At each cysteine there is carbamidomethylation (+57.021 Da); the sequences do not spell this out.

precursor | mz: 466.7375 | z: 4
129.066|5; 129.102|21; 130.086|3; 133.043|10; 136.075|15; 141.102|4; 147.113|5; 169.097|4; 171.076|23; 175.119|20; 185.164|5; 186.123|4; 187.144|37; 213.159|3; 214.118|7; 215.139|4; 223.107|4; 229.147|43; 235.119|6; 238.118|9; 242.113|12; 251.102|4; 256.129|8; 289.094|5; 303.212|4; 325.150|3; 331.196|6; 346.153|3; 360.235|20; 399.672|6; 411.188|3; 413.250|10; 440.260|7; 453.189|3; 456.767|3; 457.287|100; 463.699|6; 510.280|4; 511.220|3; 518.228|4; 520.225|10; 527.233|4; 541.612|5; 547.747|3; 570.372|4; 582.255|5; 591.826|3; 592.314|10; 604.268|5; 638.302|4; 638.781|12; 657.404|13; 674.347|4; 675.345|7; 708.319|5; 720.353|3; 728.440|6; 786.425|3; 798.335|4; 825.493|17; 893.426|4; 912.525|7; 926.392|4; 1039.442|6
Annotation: [(175.119, "y1"), (303.212, "y2"), (360.235, "y3"), (457.287, "y4"), (229.147, "y4^2"), (570.372, "y5"), (657.404, "y6"), (728.440, "y7"), (825.493, "y8"), (413.250, "y8^2"), (912.525, "y9"), (456.767, "y9^2"), (541.612, "y15^3"), (171.076, "b2"), (242.113, "b3"), (411.188, "b8^2"), (1039.442, "b10"), (520.225, "b10^2"), (604.268, "b12^2"), (440.260, "y4-17"), (511.220, "b10-18^2"), (638.781, "b13-18^2"), (214.118, "a3"), (129.066, "int. GA"), (141.102, "int. PA-28"), (169.097, "int. PA"), (186.123, "int. GK"), (235.119, "int. PH"), (238.118, "int. SPA-18"), (256.129, "int. SPA"), (289.094, "int. GAC"), (346.153, "int. CGK"), (453.189, "int. PHMS"), (133.043, "imm(C(cam))")]
Candidate: [Acetyl]-AGACGKPHMSPASLPGKR, 99%
PTMs: acetylation on the N-terminus; Calculated monoisotopic mass: 1862.9244 Da; Cleavages seen: 12 of 17; Organism: Mus musculus

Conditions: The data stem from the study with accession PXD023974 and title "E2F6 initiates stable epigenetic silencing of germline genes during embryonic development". The analysed material came from Mus musculus. The sample: strain: E14TG2a embryonic stem cells; material: nuclear extract; genotype: 3xHA-E2F6 expressing; treatment: anti-HA immunoprecipitation. MS instrument: Q Exactive Plus.